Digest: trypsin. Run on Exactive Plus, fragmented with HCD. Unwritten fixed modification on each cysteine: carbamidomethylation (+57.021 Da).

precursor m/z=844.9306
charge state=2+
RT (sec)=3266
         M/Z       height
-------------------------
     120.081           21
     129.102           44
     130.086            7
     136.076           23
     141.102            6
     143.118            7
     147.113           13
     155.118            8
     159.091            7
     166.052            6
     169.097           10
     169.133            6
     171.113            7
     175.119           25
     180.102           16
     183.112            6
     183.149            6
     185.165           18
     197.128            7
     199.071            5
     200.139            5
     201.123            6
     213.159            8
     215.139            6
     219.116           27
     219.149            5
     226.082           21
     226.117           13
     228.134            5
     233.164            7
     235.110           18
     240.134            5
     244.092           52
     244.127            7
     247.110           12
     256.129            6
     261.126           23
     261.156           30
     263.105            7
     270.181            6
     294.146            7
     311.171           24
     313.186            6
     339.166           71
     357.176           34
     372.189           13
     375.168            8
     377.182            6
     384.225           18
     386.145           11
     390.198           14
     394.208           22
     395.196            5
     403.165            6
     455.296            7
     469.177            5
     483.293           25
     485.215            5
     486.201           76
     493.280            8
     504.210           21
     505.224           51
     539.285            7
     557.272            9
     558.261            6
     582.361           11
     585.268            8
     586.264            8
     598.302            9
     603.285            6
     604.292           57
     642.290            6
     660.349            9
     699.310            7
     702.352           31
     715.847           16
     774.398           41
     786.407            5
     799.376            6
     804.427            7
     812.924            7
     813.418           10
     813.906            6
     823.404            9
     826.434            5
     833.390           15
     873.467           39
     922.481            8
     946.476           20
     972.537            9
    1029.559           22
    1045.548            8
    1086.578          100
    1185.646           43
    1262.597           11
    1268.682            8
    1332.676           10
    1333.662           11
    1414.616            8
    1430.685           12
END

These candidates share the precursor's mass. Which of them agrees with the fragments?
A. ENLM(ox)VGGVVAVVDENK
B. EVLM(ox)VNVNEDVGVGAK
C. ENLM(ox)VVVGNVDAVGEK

Candidate A. Matching the b and y ions to the spectrum gives 16 for A, 3 for B and 9 for C.

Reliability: very high, 99%
Marked peaks:
129.102	y1-H2O
130.086	y1-NH3
143.118	VA-CO internal
147.113	y1
171.113	VA internal
200.139	NL-CO internal
219.116	M(ox)V-CO internal
226.082	b2-H2O
228.134	NL internal
244.092	b2
244.127	y2-NH3
247.110	M(ox)V internal
261.126	LM(ox) internal
261.156	y2
270.181	VVA internal
313.186	VGGV internal
339.166	b3-H2O
357.176	b3
372.189	y3-H2O
375.168	NLM(ox) internal
390.198	y3
486.201	b4-H2O
504.210	b4
505.224	y4
539.285	b5-CH4SO
585.268	b5-H2O
603.285	b5
604.292	y5
642.290	b6-H2O
699.310	b7-H2O
774.398	y7
812.924	precursor-CH4SO 2+
873.467	y8
972.537	y9
1029.559	y10
1086.578	y11
1185.646	y12
1268.682	y13-CH4SO
1332.676	y13
Probably co-isolated: FIPAGCVLMPNTSGAR (2+, m/z 845.93): y1 175.119, y7 702.352, y8 833.390, y9 946.476, y10 1045.548, y12 1262.597, y14 1430.685